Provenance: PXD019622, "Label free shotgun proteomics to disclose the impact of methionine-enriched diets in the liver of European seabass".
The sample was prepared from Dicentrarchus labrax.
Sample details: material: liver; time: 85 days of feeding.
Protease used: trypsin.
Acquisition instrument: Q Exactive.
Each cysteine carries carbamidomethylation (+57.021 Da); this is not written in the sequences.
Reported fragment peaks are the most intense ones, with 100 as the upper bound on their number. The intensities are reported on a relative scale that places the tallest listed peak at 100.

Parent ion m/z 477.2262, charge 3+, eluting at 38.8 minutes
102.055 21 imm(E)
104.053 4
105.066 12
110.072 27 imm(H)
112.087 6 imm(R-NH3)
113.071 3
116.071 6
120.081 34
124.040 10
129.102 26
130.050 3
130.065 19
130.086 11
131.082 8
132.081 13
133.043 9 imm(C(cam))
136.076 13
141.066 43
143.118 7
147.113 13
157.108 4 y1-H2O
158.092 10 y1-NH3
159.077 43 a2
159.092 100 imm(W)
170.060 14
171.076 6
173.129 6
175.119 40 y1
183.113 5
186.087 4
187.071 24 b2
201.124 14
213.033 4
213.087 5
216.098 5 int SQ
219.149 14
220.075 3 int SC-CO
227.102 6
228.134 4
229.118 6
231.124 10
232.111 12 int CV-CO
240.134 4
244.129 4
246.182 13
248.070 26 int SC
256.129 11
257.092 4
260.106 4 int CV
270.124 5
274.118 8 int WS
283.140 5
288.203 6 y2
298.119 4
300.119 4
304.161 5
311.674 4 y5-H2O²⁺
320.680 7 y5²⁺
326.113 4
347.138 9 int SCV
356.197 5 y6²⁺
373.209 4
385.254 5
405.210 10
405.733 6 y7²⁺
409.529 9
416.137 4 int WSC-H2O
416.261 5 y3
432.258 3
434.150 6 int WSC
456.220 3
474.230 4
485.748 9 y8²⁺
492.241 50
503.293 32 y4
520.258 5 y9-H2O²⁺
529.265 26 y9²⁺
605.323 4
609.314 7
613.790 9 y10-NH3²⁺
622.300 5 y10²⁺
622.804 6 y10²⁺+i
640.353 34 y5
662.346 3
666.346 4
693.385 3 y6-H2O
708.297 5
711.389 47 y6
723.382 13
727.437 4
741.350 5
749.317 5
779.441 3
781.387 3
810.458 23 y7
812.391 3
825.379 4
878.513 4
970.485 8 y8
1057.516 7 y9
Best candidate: GEWSCVAHSQLR - very strong, 99%
Modifications: only the fixed ones
Chemical formula: C60H92N20O19S
Calculated monoisotopic mass: 1428.6568 Da
Protein match: Fibronectin (fn1b, A0A8C4NUH6)
Location: 490-501
Species: Dicentrarchus labrax
Observed mass: 1428.657 Da
Probably co-isolated: VFDKHPDSSLNGLSTER/4 at m/z 476.24, with y2 304.16, y3 405.21, y4 492.24, y5 605.32, y6 662.35